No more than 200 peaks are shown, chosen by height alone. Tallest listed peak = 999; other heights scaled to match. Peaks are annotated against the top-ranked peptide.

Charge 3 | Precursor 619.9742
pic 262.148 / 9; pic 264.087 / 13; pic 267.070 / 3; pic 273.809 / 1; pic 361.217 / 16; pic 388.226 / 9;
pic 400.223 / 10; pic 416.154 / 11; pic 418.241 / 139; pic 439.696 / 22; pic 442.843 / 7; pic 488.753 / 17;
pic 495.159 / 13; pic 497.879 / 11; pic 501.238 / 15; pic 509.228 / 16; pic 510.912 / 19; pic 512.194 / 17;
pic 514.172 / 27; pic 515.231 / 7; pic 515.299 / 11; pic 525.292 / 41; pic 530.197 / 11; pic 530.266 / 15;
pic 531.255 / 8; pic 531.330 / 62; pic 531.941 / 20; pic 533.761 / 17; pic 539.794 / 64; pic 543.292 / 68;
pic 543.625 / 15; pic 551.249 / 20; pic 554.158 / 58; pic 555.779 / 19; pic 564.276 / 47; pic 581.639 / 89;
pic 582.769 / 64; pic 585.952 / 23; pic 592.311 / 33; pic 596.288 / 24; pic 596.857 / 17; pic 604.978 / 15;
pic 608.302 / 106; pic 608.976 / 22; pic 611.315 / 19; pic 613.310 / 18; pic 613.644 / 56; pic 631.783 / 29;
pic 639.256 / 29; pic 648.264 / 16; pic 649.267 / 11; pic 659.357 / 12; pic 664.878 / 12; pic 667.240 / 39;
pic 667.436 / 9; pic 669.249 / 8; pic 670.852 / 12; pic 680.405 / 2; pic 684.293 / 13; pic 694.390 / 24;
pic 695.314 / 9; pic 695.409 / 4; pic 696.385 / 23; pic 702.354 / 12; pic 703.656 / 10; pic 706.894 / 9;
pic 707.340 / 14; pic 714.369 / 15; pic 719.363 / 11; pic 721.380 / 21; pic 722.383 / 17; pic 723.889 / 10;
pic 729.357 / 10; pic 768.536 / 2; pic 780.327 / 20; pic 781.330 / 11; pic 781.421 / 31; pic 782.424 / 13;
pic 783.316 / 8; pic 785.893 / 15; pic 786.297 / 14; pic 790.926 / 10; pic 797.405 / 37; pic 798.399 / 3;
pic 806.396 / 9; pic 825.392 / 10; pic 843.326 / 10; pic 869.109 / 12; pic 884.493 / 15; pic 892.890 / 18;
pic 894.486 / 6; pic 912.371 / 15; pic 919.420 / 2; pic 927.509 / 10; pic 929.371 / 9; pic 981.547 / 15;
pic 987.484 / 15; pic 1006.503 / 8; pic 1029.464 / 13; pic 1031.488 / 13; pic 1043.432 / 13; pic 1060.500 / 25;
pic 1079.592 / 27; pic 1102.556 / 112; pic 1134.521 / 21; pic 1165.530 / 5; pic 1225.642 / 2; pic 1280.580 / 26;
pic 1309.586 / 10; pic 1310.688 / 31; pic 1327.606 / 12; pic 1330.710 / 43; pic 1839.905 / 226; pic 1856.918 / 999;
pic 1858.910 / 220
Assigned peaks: 262.148 is y2 | 361.217 is y3 | 418.241 is y4 | 531.330 is y5 | 694.390 is y6 | 781.421 is y7 | 981.547 is y9 | 539.794 is y10 2+ | 554.158 is b4 | 667.240 is b5 | 780.327 is b6 | 1327.606 is b11 | 400.223 is y4-H2O | 1309.586 is b11-H2O | 781.330 is b6 isotope | 782.424 is y7 isotope
Proposed peptide: DNWNILPSLSYIGVSR with an aluminium ion in place of three protons (+23.958 Da); the site is not settled
Match confidence: uncertain
Not ruled out: -
Observed mass: 1856.901 Da

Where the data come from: The sample analysed here came from Flavobacterium johnsoniae. Proteins were proteolysed with trypsin. Tandem mass spectra were obtained on timsTOF Pro.